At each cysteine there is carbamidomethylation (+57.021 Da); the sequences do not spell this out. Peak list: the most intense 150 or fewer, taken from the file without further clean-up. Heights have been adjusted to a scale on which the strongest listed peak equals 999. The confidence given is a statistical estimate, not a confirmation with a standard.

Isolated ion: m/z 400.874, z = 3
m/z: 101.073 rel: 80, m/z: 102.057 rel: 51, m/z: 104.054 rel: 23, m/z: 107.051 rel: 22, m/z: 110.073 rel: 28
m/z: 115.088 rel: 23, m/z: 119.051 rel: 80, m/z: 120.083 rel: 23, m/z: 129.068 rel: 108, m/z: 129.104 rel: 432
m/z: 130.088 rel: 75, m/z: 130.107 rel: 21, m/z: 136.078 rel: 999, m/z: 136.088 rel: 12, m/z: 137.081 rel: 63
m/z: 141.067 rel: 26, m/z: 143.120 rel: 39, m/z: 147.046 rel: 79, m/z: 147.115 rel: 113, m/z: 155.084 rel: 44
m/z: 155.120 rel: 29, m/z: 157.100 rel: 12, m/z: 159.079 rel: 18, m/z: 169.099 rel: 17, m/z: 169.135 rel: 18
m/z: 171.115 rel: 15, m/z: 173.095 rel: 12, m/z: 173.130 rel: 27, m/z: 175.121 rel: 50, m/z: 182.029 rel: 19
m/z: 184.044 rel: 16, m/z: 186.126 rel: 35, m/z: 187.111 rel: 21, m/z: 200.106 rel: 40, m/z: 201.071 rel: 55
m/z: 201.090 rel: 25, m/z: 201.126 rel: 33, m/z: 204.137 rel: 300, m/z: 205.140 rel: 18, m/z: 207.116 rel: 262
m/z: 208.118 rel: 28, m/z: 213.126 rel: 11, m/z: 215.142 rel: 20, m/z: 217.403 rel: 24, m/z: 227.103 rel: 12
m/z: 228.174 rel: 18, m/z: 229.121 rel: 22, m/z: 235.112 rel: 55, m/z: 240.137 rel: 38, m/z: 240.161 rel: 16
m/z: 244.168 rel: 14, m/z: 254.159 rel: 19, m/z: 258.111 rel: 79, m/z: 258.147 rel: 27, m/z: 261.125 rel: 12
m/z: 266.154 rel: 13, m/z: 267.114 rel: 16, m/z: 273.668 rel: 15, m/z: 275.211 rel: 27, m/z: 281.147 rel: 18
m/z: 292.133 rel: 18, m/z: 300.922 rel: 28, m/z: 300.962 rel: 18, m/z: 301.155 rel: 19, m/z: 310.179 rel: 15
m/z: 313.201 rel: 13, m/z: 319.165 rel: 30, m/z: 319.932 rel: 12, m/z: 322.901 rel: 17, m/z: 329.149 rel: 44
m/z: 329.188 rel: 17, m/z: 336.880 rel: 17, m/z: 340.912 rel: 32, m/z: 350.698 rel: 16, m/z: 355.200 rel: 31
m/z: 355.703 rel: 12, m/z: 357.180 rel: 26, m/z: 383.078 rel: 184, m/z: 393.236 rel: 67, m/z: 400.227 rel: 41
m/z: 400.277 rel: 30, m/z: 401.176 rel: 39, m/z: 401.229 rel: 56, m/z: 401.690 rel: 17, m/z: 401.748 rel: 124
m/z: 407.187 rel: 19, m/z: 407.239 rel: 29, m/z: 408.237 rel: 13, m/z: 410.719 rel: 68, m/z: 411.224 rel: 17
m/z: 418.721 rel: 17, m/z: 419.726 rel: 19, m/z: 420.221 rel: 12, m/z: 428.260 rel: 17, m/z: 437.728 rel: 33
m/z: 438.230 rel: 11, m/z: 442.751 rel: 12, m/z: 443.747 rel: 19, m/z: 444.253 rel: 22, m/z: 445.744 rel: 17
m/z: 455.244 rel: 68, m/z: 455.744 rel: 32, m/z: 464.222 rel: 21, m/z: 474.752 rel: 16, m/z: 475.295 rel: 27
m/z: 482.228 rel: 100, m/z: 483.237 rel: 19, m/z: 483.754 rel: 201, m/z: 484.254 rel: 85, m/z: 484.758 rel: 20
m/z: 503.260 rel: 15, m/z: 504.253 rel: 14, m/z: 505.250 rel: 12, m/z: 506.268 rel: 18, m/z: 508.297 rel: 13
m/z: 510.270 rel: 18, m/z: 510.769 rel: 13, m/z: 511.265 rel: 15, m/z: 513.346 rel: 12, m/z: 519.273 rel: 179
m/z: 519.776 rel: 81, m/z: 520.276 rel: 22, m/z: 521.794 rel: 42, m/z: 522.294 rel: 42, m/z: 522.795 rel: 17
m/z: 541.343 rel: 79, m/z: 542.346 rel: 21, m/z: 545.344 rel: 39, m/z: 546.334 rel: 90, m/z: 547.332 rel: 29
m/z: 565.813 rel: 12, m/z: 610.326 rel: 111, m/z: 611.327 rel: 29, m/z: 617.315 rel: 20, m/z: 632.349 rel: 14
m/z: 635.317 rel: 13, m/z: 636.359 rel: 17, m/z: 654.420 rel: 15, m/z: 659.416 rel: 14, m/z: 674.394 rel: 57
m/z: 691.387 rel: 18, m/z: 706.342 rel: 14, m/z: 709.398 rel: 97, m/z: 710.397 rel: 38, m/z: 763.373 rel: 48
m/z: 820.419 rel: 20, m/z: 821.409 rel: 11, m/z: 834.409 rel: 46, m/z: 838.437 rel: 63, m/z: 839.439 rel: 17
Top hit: YAGAEVKYDGK
Estimated confidence: 99%
Modified residues: none; Molecular formula: C54H81N13O18; Order not fixed by the main ion series: none
Identified fragments: 147.115 [y1], 204.137 [y2], 319.165 [y3], 482.228 [y4], 610.326 [y5], 709.398 [y6], 355.200 [y6(2+)], 838.437 [y7], 419.726 [y7(2+)], 455.244 [y8(2+)], 483.754 [y9(2+)], 519.273 [y10(2+)], 235.112 [b2], 292.133 [b3], 129.104 [y1-H2O], 130.088 [y1-NH3], 186.126 [y2-H2O], 187.111 [y2-NH3], 301.155 [y3-H2O], 464.222 [y4-H2O], 691.387 [y6-H2O], 821.409 [y7-NH3], 410.719 [y7-H2O(2+)], 474.752 [y9-H2O(2+)], 510.270 [y10-H2O(2+)], 207.116 [a2], 101.073 [AG-CO internal], 129.068 [AG internal], 173.095 [AE-CO internal], 200.106 [AGA internal], 201.090 [AE internal], 201.126 [EV-CO internal], 228.174 [VK internal], 229.121 [EV internal], 258.111 [GAE internal], 329.149 [AGAE internal], 357.180 [GAEV internal], 506.268 [VKYD internal], 102.057 [immonium E], 136.078 [immonium Y], 130.107 [y1-H2O iso1], 137.081 [immonium Y iso1], 205.140 [y2 iso1], 208.118 [a2 iso1], 355.703 [y6(2+) iso1], 411.224 [y7-H2O(2+) iso1], 455.744 [y8(2+) iso1], 484.254 [y9(2+) iso1], 484.758 [y9(2+) iso2], 510.769 [y10-H2O(2+) iso1], 519.776 [y10(2+) iso1], 520.276 [y10(2+) iso2], 611.327 [y5 iso1], 710.397 [y6 iso1], 839.439 [y7 iso1]

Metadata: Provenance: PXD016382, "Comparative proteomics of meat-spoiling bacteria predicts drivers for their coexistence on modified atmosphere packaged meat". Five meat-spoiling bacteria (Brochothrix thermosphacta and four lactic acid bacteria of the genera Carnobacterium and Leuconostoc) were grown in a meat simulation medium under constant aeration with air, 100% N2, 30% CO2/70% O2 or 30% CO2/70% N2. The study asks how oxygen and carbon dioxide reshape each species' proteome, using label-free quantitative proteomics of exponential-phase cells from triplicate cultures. Conditions of this sample: material: bacterial cells; medium: meat simulation medium; time: exponential growth phase. Digestion protease: trypsin. Instrument: Q Exactive HF-X (fragmentation by HCD).